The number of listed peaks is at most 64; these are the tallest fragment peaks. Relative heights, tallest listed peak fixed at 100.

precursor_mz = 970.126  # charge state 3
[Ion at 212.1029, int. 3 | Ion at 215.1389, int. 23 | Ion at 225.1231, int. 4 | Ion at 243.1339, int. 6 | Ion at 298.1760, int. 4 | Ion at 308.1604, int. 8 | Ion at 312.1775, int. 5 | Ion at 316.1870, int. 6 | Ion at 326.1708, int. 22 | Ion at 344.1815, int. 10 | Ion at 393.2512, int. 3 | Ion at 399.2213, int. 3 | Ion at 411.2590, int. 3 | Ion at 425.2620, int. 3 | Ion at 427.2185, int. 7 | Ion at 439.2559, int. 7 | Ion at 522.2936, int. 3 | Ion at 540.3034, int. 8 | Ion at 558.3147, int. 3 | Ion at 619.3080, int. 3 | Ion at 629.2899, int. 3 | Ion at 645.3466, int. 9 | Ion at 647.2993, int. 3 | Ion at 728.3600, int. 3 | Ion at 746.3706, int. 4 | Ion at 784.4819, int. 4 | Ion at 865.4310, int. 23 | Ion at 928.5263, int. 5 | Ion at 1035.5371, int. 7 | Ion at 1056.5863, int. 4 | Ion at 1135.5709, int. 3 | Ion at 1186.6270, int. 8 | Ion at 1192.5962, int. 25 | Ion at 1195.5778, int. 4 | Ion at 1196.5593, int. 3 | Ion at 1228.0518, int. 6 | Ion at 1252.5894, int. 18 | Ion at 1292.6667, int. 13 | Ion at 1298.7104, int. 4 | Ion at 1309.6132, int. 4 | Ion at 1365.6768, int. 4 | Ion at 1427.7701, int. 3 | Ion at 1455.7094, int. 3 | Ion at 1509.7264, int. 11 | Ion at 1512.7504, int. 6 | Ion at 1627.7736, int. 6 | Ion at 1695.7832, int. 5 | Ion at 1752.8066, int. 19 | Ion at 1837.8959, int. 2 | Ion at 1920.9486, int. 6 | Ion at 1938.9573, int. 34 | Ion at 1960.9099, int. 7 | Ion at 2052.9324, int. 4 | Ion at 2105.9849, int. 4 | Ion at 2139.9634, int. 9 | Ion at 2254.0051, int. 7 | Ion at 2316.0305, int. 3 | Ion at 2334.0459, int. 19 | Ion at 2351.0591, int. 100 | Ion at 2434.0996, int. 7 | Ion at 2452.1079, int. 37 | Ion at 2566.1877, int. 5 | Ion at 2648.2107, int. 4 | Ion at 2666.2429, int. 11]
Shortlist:
- EITITPNSNWGGEGSLGC(+57.02)GIGYGYLHR (confidence 99%)
Modifications: carbamidomethylation on C18; Monoisotopic mass: 2907.3610 Da; Intensity explained: 67%; From protein: PDZ GRASP-type domain-containing protein (NEMVEDRAFT_v1g80798, A7RGG6); Protein's organism: Nematostella vectensis; Neutral mass: 2907.356 Da
Annotation:
212.1029 → int(PN)
215.1389 → a2
225.1231 → b2-H2O
243.1339 → b2
312.1775 → y2
316.1870 → a3
326.1708 → b3-H2O
344.1815 → b3
425.2620 → y3
439.2559 → b4-H2O
540.3034 → b5-H2O
558.3147 → b5
645.3466 → y5
865.4310 → y7
1035.5371 → y9
1195.5778 → y10
1196.5593 → b11-NH3
1252.5894 → y11
1365.6768 → y12
1509.7264 → y14
1695.7832 → y16
1752.8066 → y17
2052.9324 → y19
2139.9634 → y20
2254.0051 → y21
2334.0459 → y22-NH3
2351.0591 → y22
2434.0996 → y23-H2O
2452.1079 → y23
2648.2107 → y25-H2O
2666.2429 → y25

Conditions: This one is from Nematostella vectensis. Protein cleavage by trypsin. The mass spectrometer used for acquisition was Q Exactive. Multiply charged fragments may be listed at their singly charged m/z, since the data were charge-deconvoluted.